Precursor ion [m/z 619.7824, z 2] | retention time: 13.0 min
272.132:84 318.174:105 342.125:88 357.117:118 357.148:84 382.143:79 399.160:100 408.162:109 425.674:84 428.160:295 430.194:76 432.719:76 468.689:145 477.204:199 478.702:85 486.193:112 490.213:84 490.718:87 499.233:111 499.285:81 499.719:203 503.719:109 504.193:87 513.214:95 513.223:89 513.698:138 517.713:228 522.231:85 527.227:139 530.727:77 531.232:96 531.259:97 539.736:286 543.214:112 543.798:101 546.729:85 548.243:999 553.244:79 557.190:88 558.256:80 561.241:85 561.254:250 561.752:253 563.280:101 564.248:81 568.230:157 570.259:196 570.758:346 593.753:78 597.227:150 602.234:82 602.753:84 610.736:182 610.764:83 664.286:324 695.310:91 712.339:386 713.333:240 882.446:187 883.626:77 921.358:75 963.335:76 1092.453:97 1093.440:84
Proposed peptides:
1. LY[Phospho]AVHQEGNK, 99%
Formula: C51H80N15O19P; Mass error: +0.8 ppm; Matched intensity: 23%; Backbone bonds with an ion: 6 of 9; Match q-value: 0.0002; From protein: T-complex protein 1 subunit theta (CCT8, P50990); Residues: 467-476; Measured neutral mass: 1237.550 Da; Order not fixed by the main ion series: L1-Y2, Q6-E7, G8-N9
What each peak is: y6 = 712.339 | b5 = 664.286 | b3 = 428.160 | y8 = 882.446 | b4 = 527.227 | b2 = 357.117 | a4 = 499.233 | y3 = 318.174 | b9 = 1092.453 | y6-NH3 = 695.310 | b9^2+ = 546.729 | y5-NH3 = 558.256 | y4-NH3 = 430.194 | y8-H2O^2+ = 432.719

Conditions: The sample was sourced from Homo sapiens. Sample details: strain: HEK293T; material: cell lysate; extract: TiO2 phosphopeptide enrichment. The peptides come from proteins digested with trypsin.